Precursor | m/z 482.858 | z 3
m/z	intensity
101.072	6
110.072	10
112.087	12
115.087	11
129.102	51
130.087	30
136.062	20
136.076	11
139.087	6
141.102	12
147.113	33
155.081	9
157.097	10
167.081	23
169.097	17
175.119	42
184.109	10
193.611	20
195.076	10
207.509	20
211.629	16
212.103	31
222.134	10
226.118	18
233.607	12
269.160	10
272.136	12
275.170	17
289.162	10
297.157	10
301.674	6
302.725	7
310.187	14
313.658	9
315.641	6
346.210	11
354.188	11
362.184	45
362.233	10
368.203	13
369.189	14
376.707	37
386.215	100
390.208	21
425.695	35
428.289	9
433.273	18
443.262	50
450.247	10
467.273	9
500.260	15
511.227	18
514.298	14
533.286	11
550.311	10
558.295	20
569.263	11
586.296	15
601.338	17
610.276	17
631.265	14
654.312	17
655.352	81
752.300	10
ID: IDRS[+79.9663]MS[+79.9663]PNPNR
Estimated probability: 90%
Runners-up: none close
Mods: phosphorylation on S4 and phosphorylation on S6
Bonds covered: 4 of 10
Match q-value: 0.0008
Observed mass: 1445.552 Da
Residues the ladder does not order: I1-P7
Annotation:
101.072	6	n/a
110.072	10	n/a
112.087	12	imm R-NH3
115.087	11	n/a
129.102	51	n/a
130.087	30	n/a
136.062	20	n/a
136.076	11	n/a
139.087	6	n/a
141.102	12	n/a
147.113	33	n/a
155.081	9	n/a
157.097	10	n/a
167.081	23	n/a
169.097	17	n/a
175.119	42	y1
184.109	10	b3-H2O 2+
193.611	20	y3 2+
195.076	10	n/a
207.509	20	n/a
211.629	16	n/a
212.103	31	n/a
222.134	10	n/a
226.118	18	n/a
233.607	12	n/a
269.160	10	n/a
272.136	12	y2-NH3
275.170	17	n/a
289.162	10	y2
297.157	10	n/a
301.674	6	n/a
302.725	7	n/a
310.187	14	n/a
313.658	9	n/a
315.641	6	n/a
346.210	11	n/a
354.188	11	n/a
362.184	45	n/a
362.233	10	n/a
368.203	13	y3-H2O
369.189	14	y3-NH3
376.707	37	n/a
386.215	100	y3
390.208	21	n/a
425.695	35	n/a
428.289	9	n/a
433.273	18	n/a
443.262	50	n/a
450.247	10	n/a
467.273	9	n/a
500.260	15	y4
511.227	18	n/a
514.298	14	n/a
533.286	11	n/a
550.311	10	n/a
558.295	20	n/a
569.263	11	n/a
586.296	15	n/a
601.338	17	n/a
610.276	17	n/a
631.265	14	n/a
654.312	17	n/a
655.352	81	n/a
752.300	10	n/a

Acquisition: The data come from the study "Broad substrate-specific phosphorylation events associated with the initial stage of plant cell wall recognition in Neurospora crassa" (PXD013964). Taxonomy: Neurospora crassa. Experimental condition: strain: FGSC 2489; genotype: wild type; medium: Vogel's salts, pre-grown on 2% sucrose; treatment: D-galacturonic acid + L-rhamnose; dose: 1 mM each; time: 2 minute; extract: IMAC phosphopeptide enrichment. Digest: trypsin. For these measurements the instrument was Q Exactive.